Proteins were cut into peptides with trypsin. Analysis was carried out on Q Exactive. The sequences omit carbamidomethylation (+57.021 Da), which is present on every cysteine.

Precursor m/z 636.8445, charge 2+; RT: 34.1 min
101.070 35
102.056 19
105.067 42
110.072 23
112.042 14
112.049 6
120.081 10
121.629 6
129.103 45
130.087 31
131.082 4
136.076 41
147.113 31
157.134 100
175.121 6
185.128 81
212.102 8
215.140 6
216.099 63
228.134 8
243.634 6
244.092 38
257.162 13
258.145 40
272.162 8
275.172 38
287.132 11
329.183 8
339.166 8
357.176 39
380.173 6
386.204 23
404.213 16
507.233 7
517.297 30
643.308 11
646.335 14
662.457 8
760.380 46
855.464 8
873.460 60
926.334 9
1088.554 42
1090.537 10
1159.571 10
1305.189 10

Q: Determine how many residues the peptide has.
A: It has 11 residues.

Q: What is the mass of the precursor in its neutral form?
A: From (m/z − 1.00728) × 2 we get 1271.674 Da.

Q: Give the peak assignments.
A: 101.07 Q immonium; 102.06 E immonium; 129.10 y1-H2O; 130.09 y1-NH3; 147.11 y1; 157.13 a2; 185.13 b2; 216.10 internal-SQ; 228.13 internal-LN; 244.09 internal-NE; 257.16 y2-H2O; 258.15 y2-NH3; 272.16 b3; 275.17 y2; 287.13 internal-ASQ; 329.18 internal-SQL; 339.17 internal-LNE-H2O; 357.18 internal-LNE; 386.20 y3-H2O; 404.21 y3; 517.30 y4; 646.34 y5; 760.38 y6; 855.46 y7-H2O; 873.46 y7; 1088.55 y9

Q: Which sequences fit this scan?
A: IASQLNELEQK - 99%

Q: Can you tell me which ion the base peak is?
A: m/z: 157.134 | Ion: a2 | Description: the first 2 residues (IA), charge 1+, minus CO

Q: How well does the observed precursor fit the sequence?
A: The calculated m/z equals 636.8433; accordingly, the error equals +1.8 ppm.

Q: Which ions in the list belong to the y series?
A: y1, y2, y3, y4, y5, y6, y7 and y9.